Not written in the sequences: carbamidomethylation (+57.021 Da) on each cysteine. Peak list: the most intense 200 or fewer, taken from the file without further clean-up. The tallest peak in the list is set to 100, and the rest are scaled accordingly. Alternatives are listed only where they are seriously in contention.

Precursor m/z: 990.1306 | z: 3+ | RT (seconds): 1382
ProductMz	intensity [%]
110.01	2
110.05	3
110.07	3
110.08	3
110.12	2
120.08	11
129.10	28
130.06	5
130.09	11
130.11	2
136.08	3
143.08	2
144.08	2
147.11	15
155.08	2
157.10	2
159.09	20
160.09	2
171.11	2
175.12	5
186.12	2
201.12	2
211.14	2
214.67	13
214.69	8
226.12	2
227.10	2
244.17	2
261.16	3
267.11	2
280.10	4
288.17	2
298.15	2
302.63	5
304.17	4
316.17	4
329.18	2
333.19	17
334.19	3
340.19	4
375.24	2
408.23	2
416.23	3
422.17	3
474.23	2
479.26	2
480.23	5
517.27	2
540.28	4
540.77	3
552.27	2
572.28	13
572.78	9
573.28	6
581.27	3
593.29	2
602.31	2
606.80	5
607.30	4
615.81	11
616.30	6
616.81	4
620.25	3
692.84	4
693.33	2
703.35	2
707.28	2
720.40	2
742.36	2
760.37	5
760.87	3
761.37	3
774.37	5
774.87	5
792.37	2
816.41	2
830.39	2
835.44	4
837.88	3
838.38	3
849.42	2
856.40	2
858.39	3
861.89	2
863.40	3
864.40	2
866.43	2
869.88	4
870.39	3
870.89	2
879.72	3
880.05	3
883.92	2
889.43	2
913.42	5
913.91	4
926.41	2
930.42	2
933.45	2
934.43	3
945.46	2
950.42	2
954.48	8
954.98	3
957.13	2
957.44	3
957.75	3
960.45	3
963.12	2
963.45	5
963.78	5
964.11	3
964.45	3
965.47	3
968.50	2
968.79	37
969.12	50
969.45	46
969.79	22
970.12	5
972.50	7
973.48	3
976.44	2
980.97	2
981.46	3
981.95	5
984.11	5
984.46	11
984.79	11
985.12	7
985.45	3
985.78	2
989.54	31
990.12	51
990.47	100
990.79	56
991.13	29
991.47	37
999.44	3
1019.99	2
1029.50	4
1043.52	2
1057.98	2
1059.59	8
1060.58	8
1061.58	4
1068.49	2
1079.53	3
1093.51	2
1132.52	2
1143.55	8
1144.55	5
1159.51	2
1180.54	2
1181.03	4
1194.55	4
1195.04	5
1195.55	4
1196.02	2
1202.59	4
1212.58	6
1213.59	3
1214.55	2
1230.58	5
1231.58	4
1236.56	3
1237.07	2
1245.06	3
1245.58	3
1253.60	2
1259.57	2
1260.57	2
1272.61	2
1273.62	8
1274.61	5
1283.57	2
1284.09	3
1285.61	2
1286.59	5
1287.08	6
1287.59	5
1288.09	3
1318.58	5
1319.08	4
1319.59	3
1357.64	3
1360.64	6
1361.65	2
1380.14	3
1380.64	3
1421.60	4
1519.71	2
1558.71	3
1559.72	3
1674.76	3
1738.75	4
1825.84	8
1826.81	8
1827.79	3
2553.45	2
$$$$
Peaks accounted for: y1 147.11, y2 333.19, y3 480.23, y4 581.27, y6 930.42, y8++ 572.28, y10 1421.60, y13 1738.75, y13++ 869.88, y20++ 1283.57, b2 157.10, b3 304.17, b7 835.44, b8 972.50, b9 1029.50, b10 1143.55, b11 1230.58, b11++ 615.81, b13++ 692.84, b14++ 774.37, b16 1825.84, b16++ 913.42, b18++ 1019.99, b20++ 1194.55, b21++ 1245.06, b22++ 1318.58, y1-NH3 130.09, y2-NH3 316.17, y3-CH4SO 416.23, y4-CH4SO 517.27, y5-CH4SO 703.35, y7-H2O 1068.49, y8-CH4SO 1079.53, y13-CH4SO 1674.76, y13-CH4SO++ 837.88, b8-H2O 954.48, b11-H2O 1212.58, b11-H2O++ 606.80, b21-NH3++ 1236.56, a2 129.10, a11 1202.59, precursor-CH4SO+++ 968.79, precursor-H2O+++ 984.11, precursor-NH3+++ 984.46, precursor+++ 990.12, internal PG 155.08, internal EH 267.11, internal RYWT 607.30, Imm-H 110.07, Imm-F 120.08, Imm-Y 136.08, Imm-W 159.09, a2 M+1 130.11, Imm-W M+1 160.09, y2 M+1 334.19, y8++ M+1 572.78, y8++ M+2 573.28, b11++ M+1 616.30, b11++ M+2 616.81, b13++ M+1 693.33, b14++ M+1 774.87, y13-CH4SO++ M+1 838.38, y13++ M+1 870.39, y13++ M+2 870.89, precursor-CH4SO+++ M+1 969.12, precursor-CH4SO+++ M+2 969.45, precursor-CH4SO+++ M+3 969.79, b10 M+1 1144.55, b11-H2O M+1 1213.59, b11 M+1 1231.58, b21-NH3++ M+1 1237.07, b22++ M+1 1319.08, b22++ M+2 1319.59
Shortlist:
#1 VGFVFREHGNSPGYYDGRYWTM(+15.99)WK 99%
Modifications: oxidation on M22 | Error: +5.0 ppm | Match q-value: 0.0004 | Protein: Ribulose bisphosphate carboxylase small subunit, chloroplastic (LOC100845819, I1I3X4) | Protein positions: 94-117 | Species: Brachypodium distachyon | Precursor neutral mass: 2967.370 Da

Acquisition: This one is from Brachypodium distachyon. Conditions of this sample: material: leaf; health: healthy; extract: co-immunoprecipitation eluate, in-gel trypsin digest. The sample was digested using trypsin. Measured on Q Exactive HF (HCD).